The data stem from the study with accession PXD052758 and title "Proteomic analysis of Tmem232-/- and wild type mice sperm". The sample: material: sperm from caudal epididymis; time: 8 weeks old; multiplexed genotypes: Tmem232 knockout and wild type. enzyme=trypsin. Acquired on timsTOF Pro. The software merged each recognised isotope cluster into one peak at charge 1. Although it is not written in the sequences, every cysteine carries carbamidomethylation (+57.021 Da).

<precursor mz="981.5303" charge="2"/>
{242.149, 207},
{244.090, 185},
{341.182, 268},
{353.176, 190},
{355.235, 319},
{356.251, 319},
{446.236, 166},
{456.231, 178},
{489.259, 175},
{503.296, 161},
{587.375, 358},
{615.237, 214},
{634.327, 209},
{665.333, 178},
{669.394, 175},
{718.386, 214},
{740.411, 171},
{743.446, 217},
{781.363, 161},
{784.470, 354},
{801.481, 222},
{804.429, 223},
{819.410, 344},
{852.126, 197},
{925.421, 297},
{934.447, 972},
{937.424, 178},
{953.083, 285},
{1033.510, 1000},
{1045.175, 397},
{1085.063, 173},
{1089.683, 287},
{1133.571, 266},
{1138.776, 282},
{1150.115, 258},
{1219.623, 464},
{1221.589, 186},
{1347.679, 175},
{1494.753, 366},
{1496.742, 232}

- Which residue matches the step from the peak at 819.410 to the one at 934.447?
  The peaks are 115.037 apart, matching aspartate (D) with residue mass 115.027.

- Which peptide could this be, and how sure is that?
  {"LQLLFQSVVDANMNTLR": 0.99}

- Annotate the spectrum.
  * 503.296 = y4
* 634.327 = y5
* 819.410 = y7
* 934.447 = y8
* 1033.510 = y9
* 1219.623 = y11
* 1347.679 = y12
* 1494.753 = y13
* 804.429 = y14²⁺
* 242.149 = b2
* 355.235 = b3
* 743.446 = b6
* 665.333 = y12-H2O²⁺

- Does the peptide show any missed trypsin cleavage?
  The peptide contains none.

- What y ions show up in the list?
  y4, y5, y7, y8, y9, y11, y12, y13 and y14.